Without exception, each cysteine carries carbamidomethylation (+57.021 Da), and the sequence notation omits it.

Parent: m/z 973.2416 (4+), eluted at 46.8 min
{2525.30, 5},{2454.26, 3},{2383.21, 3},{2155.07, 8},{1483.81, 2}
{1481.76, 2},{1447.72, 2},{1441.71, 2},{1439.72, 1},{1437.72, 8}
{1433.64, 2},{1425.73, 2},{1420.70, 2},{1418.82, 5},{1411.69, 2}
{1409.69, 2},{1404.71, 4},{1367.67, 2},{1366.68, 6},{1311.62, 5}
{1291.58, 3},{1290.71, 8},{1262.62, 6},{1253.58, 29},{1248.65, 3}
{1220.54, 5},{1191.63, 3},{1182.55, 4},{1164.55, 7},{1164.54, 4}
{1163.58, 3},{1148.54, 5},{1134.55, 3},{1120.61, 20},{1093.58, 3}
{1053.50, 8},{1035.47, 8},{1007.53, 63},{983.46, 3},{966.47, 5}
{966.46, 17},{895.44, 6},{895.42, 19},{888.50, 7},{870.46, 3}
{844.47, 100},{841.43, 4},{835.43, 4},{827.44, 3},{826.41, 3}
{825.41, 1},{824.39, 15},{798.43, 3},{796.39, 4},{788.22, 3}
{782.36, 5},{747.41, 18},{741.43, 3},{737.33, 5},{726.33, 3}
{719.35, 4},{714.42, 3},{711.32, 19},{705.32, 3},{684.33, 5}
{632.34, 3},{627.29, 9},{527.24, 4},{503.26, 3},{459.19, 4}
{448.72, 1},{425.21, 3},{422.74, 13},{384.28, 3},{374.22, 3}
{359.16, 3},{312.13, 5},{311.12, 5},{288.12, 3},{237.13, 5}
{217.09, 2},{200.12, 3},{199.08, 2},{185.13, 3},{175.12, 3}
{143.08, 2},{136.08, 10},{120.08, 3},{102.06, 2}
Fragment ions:
y1	175.12
y6	747.41
y6++	374.22
y7	844.47
y7++	422.74
y8	1007.53
y9	1120.61
y11	1290.71
y12	1418.82
y18	2155.07
y20++	1191.63
y22++	1262.62
b2	237.13
b6	711.32
b7	824.39
b8	895.44
b9	966.47
b10	1053.50
b11	1182.55
b12	1253.58
b12++	627.29
b13	1366.68
b14	1437.72
b14++	719.35
b32+++	1163.58
y5-H2O	632.34
y7-NH3	827.44
b10-H2O	1035.47
b11-H2O	1164.54
int(ASE)	288.12
imm. E	102.06
imm. F	120.08
imm. Y	136.08
Match: VHDDMLLAASEALAAQVSQENYDKGLIYPPFTNIR (confidence 99%)
PTMs: none; Formula: C173H269N45O55S; Calculated mass: 3888.9356 Da; Precursor mass error: +0.4 ppm; Cleavages seen: 20 of 34; Protein: Malic enzyme (E6C27_scaffold82G003800, A0A5A7VH34); Taxon: Cucumis melo; Neutral mass: 3888.937 Da

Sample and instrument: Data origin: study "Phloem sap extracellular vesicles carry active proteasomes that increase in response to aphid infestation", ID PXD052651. Sample species: Cucumis melo var. momordica. The study characterises the proteome of extracellular vesicles isolated from melon phloem sap and asks how it changes in response to aphid infestation. Vesicle samples from aphid-infested and non-infested plants were analysed; each run holds two pooled samples, with two runs per condition. Recorded for this sample: material: phloem sap extracellular vesicles. Digestion: trypsin. MS used: TripleTOF 5600.